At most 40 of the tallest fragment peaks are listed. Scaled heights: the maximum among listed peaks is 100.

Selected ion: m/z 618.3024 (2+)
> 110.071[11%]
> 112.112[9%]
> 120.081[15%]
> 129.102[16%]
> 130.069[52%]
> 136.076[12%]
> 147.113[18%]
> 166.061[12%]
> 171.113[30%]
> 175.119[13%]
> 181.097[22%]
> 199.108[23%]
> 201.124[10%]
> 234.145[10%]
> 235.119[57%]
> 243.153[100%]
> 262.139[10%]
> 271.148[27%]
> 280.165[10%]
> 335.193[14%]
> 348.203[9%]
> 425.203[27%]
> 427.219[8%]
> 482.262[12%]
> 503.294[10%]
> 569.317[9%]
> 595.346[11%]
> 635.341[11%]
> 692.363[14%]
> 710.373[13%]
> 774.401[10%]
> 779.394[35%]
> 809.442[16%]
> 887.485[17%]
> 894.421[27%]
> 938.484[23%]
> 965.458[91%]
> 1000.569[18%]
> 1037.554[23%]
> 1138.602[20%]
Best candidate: [Delta:H(2)C(2)]-IMADSGPIYDK
How sure: 75%
Alternative assignments: anything else (25%)
Fragment ions: 147.11 [y1] | 262.14 [y2] | 425.20 [y3] | 635.34 [y5] | 692.36 [y6] | 779.39 [y7] | 894.42 [y8] | 965.46 [y9] | 271.15 [b2] | 129.10 [y1-H2O] | 112.11 [a1] | 243.15 [a2] | 136.08 [imm Y]

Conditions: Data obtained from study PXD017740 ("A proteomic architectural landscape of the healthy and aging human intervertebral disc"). organism=Homo sapiens. Conditions of this sample: material: intervertebral disc; extract: 4M guanidine hydrochloride extract, tryptic peptides; fraction: high pH reversed-phase fraction 2. Digested with trypsin. How were the spectra acquired? On Orbitrap Fusion Lumos, using HCD.